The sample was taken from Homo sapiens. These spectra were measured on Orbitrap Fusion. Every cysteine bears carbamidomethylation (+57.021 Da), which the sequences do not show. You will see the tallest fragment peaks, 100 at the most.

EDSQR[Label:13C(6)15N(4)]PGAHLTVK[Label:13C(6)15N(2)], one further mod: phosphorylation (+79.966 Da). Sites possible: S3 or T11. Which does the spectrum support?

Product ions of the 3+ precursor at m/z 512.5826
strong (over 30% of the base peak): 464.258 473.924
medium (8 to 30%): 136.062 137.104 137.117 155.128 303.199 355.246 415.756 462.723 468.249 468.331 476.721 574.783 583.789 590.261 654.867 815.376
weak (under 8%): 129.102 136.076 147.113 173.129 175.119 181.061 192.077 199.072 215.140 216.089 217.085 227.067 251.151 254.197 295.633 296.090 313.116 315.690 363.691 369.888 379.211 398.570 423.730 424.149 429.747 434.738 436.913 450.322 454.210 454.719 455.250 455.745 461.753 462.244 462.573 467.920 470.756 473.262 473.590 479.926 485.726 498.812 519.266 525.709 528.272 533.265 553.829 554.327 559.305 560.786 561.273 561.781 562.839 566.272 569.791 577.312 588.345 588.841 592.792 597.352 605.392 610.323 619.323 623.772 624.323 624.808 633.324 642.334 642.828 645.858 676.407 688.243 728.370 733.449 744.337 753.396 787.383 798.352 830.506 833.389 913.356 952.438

On the basis of y5^2+ at 303.199, y3 at 355.246 and y4 at 468.331, the site that fits is S3, not T11. The modification is placed on S3, which gives EDS[Phospho]QR[Label:13C(6)15N(4)]PGAHLTVK[Label:13C(6)15N(2)].

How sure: 0.99
Peak annotations: 137.117 y1-18 | 155.128 y1 | 468.331 y4 | 654.867 y12-98^2+ | 303.199 y5^2+ | 355.246 y3 | 415.756 y8^2+ | 597.352 y11-98^2+ | 498.812 y9^2+ | 254.197 y2 | 830.506 y8 | 227.067 b2-18 | 605.392 y5 | 479.926 parent-98^3+ | 525.709 b9-18^2+ | 733.449 y7 | 688.243 b5-18 | 485.726 b9-98^2+ | 562.839 y10^2+ | 913.356 b8-18 | 592.792 b11-98^2+ | 554.327 y10-17^2+ | 577.312 PGAHLT internal | 642.828 b12-98^2+ 13C | 642.334 b12-98^2+ | 450.322 y4-18 | 217.085 a2 | 833.389 b8-98 | 553.829 y10-18^2+ | 379.211 GAHL internal